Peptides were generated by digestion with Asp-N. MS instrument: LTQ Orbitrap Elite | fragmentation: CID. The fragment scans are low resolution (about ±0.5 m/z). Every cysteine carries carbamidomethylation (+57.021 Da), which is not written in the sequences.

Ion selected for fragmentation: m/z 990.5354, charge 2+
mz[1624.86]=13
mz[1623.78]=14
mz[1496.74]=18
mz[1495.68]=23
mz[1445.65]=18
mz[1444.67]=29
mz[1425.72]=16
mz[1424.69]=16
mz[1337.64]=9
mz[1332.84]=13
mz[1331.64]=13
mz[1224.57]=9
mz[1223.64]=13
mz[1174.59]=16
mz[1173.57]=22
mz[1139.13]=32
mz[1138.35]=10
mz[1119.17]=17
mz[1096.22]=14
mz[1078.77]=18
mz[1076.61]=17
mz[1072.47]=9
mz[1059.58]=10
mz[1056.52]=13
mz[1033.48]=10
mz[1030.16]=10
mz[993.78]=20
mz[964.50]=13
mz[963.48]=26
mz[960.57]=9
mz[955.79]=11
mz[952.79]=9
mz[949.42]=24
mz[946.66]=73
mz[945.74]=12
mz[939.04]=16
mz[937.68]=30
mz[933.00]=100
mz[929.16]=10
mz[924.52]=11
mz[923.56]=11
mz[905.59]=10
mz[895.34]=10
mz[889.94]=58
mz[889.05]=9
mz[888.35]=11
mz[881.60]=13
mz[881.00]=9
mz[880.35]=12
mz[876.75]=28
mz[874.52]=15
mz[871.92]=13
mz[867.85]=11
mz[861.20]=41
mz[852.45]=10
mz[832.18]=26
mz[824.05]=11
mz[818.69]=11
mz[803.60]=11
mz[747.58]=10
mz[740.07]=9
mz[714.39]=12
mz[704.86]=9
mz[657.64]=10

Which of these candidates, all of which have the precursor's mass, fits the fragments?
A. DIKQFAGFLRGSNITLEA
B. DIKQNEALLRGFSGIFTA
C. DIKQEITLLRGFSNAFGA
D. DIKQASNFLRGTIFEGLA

D. Looking at matched b and y ions, we get 8 for A, 7 for B, 5 for C and 15 for D.

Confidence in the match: 99%
Fragment assignments: b(15) 2+ 861.20, b(16) 2+ 889.94, y(17) 2+ 933.00, y(9) 963.48, y(9) M+1 964.50, y(10) 1076.61, b(10) 1173.57, b(10) M+1 1174.59, y(11) 1223.64, y(11) M+1 1224.57, b(12) 1331.64, y(12) 1337.64, y(13) 1424.69, y(13) M+1 1425.72, b(13) 1444.67, b(13) M+1 1445.65, y(14) 1495.68, y(14) M+1 1496.74, y(15) 1623.78, y(15) M+1 1624.86